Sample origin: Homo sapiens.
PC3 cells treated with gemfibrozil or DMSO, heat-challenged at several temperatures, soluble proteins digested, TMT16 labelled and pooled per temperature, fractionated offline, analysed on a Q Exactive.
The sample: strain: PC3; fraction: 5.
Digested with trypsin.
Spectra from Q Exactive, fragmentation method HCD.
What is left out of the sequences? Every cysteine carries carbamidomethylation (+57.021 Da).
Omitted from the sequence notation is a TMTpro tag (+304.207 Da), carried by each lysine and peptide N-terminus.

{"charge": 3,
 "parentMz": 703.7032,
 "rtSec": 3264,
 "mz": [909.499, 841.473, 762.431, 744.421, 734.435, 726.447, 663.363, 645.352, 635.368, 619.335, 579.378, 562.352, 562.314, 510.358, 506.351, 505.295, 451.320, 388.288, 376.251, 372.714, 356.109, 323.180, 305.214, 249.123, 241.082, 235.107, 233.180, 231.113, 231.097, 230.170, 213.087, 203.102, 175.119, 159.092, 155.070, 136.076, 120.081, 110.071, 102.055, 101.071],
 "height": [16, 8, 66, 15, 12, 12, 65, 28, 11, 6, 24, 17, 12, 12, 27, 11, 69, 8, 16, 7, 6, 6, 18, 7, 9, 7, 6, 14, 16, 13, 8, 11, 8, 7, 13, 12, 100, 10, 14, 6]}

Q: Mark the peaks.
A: 451.320: y1 | 579.378: y2 | 726.447: y3 | 841.473: y4 | 376.251: b1 | 505.295: b2 | 562.314: b3 | 663.363: b4 | 762.431: b5 | 909.499: b6 | 562.352: y2-17 | 645.352: b4-18 | 744.421: b5-18 | 635.368: a4 | 734.435: a5 | 203.102: TE-28 internal | 213.087: TE-18 internal | 231.097: TE internal | 231.113: FT-18 internal | 249.123: FT internal | 101.071: Q immonium | 102.055: E immonium | 120.081: F immonium | 305.214: whole tag

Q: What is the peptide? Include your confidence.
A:
- AEGTVFTEEDFQK: confident

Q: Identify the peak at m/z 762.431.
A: The ion observed at m/z 762.431 is b5. It represents the first 5 residues (AEGTV), charge 1+.

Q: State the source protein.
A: Active regulator of SIRT1 (RPS19BP1, Q86WX3), residues 116 to 128.